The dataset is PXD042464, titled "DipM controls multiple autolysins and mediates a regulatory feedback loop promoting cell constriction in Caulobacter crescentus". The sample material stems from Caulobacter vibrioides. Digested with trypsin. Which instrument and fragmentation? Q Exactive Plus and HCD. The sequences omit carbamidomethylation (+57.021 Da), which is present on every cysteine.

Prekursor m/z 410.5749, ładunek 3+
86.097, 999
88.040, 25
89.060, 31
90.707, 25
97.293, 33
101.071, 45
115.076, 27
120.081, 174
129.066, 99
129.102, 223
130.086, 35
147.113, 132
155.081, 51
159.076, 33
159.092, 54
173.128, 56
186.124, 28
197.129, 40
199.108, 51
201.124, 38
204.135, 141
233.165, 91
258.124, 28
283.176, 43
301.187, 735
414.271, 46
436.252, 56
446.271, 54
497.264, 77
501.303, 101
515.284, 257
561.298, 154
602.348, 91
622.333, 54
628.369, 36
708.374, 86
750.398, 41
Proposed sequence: KSALDITSLPGK
Reliability: 0.99
Also possible: none
Elemental formula: C54H96N14O18
Monoisotopic mass: 1228.7027 Da
Error: +0.1 ppm
Explained intensity: 73%
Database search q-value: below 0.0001
Species: Caulobacter vibrioides
Identified fragments:
86.097, 999 Imm-L/I
88.040, 25 Imm-D
89.060, 31 unassigned
90.707, 25 unassigned
97.293, 33 unassigned
101.071, 45 unassigned
115.076, 27 unassigned
120.081, 174 unassigned
129.066, 99 unassigned
129.102, 223 y1-H2O
130.086, 35 y1-NH3
147.113, 132 y1
155.081, 51 int(PG)
159.076, 33 int(SA)
159.092, 54 unassigned
173.128, 56 int(SL-CO)
186.124, 28 y2-H2O
197.129, 40 unassigned
199.108, 51 b2-NH3
201.124, 38 int(SL)
204.135, 141 y2
233.165, 91 unassigned
258.124, 28 unassigned
283.176, 43 y3-H2O
301.187, 735 y3
414.271, 46 y4
436.252, 56 unassigned
446.271, 54 unassigned
497.264, 77 unassigned
501.303, 101 y5
515.284, 257 b5
561.298, 154 unassigned
602.348, 91 y6
622.333, 54 unassigned
628.369, 36 b6
708.374, 86 unassigned
750.398, 41 unassigned